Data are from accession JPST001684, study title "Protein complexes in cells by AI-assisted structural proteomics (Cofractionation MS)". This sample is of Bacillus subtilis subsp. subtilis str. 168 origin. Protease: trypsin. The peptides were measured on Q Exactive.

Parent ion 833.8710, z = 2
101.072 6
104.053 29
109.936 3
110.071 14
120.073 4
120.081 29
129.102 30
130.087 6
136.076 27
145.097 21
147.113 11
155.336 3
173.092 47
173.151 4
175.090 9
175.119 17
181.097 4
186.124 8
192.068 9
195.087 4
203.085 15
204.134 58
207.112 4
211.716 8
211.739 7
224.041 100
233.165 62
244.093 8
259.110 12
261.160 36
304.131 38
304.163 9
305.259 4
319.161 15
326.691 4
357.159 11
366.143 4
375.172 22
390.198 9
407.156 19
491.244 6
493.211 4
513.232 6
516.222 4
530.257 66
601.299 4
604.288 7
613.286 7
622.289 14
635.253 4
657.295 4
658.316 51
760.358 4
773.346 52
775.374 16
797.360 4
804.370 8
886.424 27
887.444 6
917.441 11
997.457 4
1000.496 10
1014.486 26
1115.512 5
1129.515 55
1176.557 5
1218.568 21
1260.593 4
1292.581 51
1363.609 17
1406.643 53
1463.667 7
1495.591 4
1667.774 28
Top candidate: TAMAYDQIDGAPEER
Confidence: confident, 99%
Calculated mass: 1665.7305 Da; Precursor mass error: -1.8 ppm; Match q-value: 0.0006; From protein: Elongation factor Tu (tuf, P33166); Residues: 44-58; Peptide ends: one end was not made by the enzyme
What each peak is: 530.257 -> y4, 1129.515 -> y10, 773.346 -> y7, 658.316 -> y6, 1292.581 -> y11, 173.092 -> b2, 304.131 -> b3, 104.053 -> immonium M, 886.424 -> y8, 136.076 -> immonium Y, 1014.486 -> y9, 375.172 -> b4, 145.097 -> a2, 407.156 -> internal YDQ, 175.119 -> y1, 1363.609 -> b13, 203.085 -> internal AM, 357.159 -> b4-H2O, 175.090 -> internal AM-CO, 304.163 -> y2, 244.093 -> internal DQ, 513.232 -> y4-NH3, 101.072 -> immonium Q, 635.253 -> b6-H2O, 997.457 -> y9-NH3, 601.299 -> y5